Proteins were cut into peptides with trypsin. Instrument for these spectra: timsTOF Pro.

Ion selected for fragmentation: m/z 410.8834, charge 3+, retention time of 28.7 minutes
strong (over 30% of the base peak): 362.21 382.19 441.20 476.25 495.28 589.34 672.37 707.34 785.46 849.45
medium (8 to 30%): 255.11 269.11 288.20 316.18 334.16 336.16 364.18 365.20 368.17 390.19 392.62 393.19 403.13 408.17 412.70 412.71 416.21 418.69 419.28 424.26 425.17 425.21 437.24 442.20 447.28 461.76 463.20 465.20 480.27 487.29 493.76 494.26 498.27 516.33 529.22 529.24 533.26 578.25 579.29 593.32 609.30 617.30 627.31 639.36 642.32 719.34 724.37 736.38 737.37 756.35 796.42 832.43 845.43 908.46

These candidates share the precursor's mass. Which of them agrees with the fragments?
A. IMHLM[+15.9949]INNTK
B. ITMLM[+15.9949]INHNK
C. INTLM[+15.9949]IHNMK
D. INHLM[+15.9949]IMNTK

A - IMHLM[+15.9949]INNTK.

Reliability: high, 99%
Peak labels:
* 382.19 = b3
* 785.46 = y7-CH4SO
* 589.34 = y5
* 849.45 = y7
* 672.37 = y6-CH4SO
* 495.28 = b4
* 476.25 = y4
* 362.21 = y3
* 364.18 = b3-H2O
* 461.76 = y8-CH4SO^2
* 494.26 = y8^2 M+1
* 736.38 = y6
* 719.34 = y6-NH3
* 832.43 = y7-NH3
* 493.76 = y8^2
* 642.32 = b5